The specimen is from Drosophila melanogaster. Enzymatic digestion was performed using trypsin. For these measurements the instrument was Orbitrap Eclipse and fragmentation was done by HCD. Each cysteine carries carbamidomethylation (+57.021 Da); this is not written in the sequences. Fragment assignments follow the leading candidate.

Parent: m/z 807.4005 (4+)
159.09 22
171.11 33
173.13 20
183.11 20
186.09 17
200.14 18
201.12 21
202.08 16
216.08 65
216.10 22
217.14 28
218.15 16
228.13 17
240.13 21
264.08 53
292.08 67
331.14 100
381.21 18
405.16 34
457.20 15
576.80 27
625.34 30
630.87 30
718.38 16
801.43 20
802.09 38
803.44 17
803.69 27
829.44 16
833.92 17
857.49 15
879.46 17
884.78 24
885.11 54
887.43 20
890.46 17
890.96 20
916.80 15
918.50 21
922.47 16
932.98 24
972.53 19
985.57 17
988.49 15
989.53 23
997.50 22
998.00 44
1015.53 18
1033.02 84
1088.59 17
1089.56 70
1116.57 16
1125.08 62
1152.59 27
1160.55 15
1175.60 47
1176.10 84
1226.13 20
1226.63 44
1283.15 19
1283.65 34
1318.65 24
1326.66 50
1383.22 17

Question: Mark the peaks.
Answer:
mz,ion
218.15,y2 +AK
381.21,y3 +Y
625.34,y5 +LM
887.43,y7 +FD
1015.53,y8 +K
1152.59,y9 +H
576.80,y9²⁺
932.98,y15²⁺
997.50,y16²⁺ +E
1033.02,y17²⁺ +A
1089.56,y18²⁺ +I
1125.08,y19²⁺ +A
1175.60,y20²⁺ +T
1226.13,y21²⁺ +T
1283.15,y22²⁺ +N
1326.66,y23²⁺ +S
884.78,y23³⁺
1383.22,y24²⁺ +L
922.47,y24³⁺
171.11,b2 +AV
331.14,b3 +C
200.14,y2-H2O
201.12,y2-NH3
988.49,y16-H2O²⁺
1116.57,y19-NH3²⁺
202.08,int SN
216.10,int NT
264.08,int CM-CO
292.08,int CM
405.16,int CML
159.09,immonium W
885.11,y23³⁺ isotope
998.00,y16²⁺ isotope
1176.10,y20²⁺ isotope
1226.63,y21²⁺ isotope
1283.65,y22²⁺ isotope

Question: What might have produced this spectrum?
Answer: AVCMLSNTTAIAEAWARLDHKFDLMYAK
Confidence: 99%

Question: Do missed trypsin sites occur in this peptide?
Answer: 2 found, after R17 and K21.

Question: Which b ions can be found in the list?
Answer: b2 and b3.

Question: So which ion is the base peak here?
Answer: Ion b3 is the peak at m/z 331.14: the first 3 residues (AVC), charge 1+.